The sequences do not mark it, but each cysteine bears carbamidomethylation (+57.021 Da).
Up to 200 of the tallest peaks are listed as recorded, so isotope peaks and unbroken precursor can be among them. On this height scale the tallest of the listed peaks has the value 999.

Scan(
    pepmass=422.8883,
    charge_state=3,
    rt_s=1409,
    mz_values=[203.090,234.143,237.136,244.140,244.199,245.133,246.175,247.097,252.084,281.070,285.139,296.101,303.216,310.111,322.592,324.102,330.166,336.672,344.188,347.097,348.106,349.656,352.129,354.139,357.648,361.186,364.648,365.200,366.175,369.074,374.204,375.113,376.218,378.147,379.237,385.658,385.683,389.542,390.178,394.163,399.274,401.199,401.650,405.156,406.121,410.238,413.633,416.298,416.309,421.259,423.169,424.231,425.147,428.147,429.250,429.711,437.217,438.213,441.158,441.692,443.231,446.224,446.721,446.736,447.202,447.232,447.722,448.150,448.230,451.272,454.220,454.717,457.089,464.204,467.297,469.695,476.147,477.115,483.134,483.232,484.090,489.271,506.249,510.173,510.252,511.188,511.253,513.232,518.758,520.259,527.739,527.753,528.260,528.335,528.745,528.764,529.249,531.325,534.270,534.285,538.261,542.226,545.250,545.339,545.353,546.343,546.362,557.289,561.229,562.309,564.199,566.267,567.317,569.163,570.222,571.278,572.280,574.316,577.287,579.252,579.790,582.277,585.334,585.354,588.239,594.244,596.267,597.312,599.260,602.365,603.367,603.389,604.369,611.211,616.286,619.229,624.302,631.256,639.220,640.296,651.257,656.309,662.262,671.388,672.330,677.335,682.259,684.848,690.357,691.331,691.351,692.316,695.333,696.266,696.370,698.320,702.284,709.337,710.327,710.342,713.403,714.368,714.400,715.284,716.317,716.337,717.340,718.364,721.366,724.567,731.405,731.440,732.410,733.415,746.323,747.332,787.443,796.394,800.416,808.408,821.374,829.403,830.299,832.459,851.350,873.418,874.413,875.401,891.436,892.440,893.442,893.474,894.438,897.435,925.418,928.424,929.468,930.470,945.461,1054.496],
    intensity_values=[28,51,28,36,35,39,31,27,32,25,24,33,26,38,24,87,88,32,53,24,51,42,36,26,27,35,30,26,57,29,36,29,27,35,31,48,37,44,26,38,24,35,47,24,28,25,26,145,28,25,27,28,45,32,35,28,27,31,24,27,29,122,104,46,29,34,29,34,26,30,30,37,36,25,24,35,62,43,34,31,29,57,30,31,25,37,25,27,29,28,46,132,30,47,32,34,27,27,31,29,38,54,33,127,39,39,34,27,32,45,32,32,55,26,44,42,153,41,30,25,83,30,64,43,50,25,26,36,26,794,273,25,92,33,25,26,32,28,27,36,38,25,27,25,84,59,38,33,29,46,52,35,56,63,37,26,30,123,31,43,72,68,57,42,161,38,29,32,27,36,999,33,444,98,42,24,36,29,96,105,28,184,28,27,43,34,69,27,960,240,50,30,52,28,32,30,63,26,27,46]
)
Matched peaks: y2 +KR (303.216), y3 +L (416.298), y4 +E (545.339), y5 +G (602.365), y6 +E (731.405), y7 +C (891.436), y7++ (446.224), y8 +Y (1054.496), y8++ (527.753), y9++ +V (577.287), b3 +LVY (376.218), b7 (851.350), y3-NH3 (399.274), y5-NH3 (585.334), y6-H2O (713.403), y6-NH3 (714.368), y7-H2O (873.418), y7-NH3 (874.413), y7-H2O++ (437.217), b9-NH3++ (538.261), YC internal (324.102), VYC internal (423.169), CEGE internal (476.147), y7++ isotope (446.721), y4 isotope (546.343), y5 isotope (603.367), y5 2nd isotope (604.369), y6-H2O isotope (714.400), y6 isotope (732.410), y6 2nd isotope (733.415), y7 isotope (892.440), y7 2nd isotope (893.442), y7 3rd isotope (894.438)
Candidate peptides:
1. LVYCEGELKR (very high, 99%)
Elemental formula: C55H91N15O17S | Calculated mass: 1265.6438 Da | Bonds covered: 8 of 9 | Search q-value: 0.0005 | Measured neutral mass: 1265.643 Da

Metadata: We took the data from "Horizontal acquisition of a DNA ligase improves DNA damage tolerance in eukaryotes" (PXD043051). The sample material stems from Adineta vaga. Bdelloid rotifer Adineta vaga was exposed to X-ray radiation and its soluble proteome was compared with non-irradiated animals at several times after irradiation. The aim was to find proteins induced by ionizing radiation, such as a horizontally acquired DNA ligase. The protein sample was treated with trypsin for digestion. Instrument | timsTOF Pro.